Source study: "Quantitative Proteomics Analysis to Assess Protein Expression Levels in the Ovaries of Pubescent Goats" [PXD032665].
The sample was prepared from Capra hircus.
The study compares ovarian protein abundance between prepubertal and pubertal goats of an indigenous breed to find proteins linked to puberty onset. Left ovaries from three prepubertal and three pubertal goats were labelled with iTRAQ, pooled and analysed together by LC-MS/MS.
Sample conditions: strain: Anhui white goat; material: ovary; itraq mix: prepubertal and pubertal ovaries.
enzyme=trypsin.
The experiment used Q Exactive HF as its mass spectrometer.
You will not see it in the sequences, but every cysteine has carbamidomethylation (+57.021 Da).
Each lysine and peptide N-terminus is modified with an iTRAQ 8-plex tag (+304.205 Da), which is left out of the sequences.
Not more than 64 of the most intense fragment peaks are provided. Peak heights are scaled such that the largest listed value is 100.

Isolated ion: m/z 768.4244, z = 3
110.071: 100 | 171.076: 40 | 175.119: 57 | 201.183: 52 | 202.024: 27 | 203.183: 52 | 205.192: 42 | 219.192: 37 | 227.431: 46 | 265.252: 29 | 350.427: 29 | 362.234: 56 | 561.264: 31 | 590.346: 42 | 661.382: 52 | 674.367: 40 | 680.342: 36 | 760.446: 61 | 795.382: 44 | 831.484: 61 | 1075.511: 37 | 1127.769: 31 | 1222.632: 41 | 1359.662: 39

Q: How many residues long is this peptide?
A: 16 residues.

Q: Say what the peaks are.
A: imm. H (110.071); y1+ (175.119); b1+ (362.234); y4+ (561.264); b3+ (590.346); b4+ (661.382); y9++ (680.342); b5+ (760.446); b6+ (831.484); y8+ (1222.632)

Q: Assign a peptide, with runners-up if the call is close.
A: GVEAVAIHGGKDQEER
Match confidence: 0.99

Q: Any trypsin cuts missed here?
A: 1 missed, following K11.

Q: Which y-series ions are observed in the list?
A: y1, y4, y8 and y9.

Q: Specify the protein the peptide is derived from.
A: Probable ATP-dependent RNA helicase DDX41 (DDX41, A0A8C2NS30), residues 456 to 471.

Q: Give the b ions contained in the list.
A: b1, b3, b4, b5 and b6.